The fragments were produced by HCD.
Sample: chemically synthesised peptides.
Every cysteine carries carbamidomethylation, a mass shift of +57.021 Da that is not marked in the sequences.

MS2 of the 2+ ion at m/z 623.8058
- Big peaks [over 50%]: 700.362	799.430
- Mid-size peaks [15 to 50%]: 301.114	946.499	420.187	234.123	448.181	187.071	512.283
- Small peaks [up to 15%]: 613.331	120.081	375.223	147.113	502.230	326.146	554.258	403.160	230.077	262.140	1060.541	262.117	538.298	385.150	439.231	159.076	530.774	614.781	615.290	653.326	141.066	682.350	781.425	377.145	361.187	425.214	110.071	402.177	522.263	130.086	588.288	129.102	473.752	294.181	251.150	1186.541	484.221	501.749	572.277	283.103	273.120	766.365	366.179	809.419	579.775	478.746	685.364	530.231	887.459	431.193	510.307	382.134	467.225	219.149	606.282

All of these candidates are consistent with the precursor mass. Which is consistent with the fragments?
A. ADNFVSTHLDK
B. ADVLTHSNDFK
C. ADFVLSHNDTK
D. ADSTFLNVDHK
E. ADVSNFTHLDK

A. A count of matched b and y ions gives 15 for A, 6 for B, 5 for C, 5 for D and 9 for E.

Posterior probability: 99%
Identified fragments:
110.071  imm(H)
120.081  imm(F)
129.102  y1-H2O+
130.086  y1-NH3+
147.113  y1+
159.076  a2+
187.071  b2+
230.077  DN internal
234.123  NF-CO internal
251.150  HL internal
262.117  NF internal
262.140  y2+
273.120  a3+
283.103  b3-H2O+
301.114  b3+
326.146  STH internal
361.187  NFV internal
366.179  HLD internal
375.223  y3+
377.145  DNF internal
420.187  a4+
425.214  VSTH internal
439.231  STHL internal
448.181  b4+
467.225  THLD internal
473.752  y8++
512.283  y4+
522.263  y9-NH3++
530.774  y9++
579.775  y10-NH3++
588.288  y10++
613.331  y5+
615.290  prec-NH3++
682.350  y6-H2O+
700.362  y6+
781.425  y7-H2O+
799.430  y7+
946.499  y8+
1060.541  y9+